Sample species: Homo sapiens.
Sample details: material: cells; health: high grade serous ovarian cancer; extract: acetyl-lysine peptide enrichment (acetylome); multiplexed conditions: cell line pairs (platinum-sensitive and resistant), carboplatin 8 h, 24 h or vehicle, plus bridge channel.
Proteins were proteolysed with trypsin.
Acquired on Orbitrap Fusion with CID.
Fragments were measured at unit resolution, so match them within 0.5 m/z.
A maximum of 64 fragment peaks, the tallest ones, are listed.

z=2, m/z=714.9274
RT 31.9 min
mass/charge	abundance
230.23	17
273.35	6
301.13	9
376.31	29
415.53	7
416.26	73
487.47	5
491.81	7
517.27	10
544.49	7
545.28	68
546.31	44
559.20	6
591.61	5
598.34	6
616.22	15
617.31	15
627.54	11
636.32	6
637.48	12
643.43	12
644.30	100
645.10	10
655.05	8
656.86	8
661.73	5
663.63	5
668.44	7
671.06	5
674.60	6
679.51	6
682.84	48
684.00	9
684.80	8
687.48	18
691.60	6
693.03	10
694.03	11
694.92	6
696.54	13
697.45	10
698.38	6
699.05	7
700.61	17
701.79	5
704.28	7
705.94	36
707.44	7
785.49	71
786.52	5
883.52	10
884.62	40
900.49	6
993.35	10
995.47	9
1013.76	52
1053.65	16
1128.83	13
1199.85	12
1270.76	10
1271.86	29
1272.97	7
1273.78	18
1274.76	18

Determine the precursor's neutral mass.
Neutral mass = 2 × (m/z − 1.00728) = 1427.840 Da.

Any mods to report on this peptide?
Yes, the peptide carries a TMT 6/10/11-plex tag on the N-terminus, acetylation on K8 and a TMT 6/10/11-plex tag on K9.

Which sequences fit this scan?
{"(+229.16)-ADEVAPAK(+42.01)K(+229.16)": "99%"}

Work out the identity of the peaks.
y1	376.31
y5	785.49
y6	884.62
y7	1013.76
y8	1128.83
b1	301.13
b2	416.26
b3	545.28
b4	644.30
b7	883.52
b8	1053.65
a1	273.35
a3	517.27
p-H2O^2	705.94
y5 isotope	786.52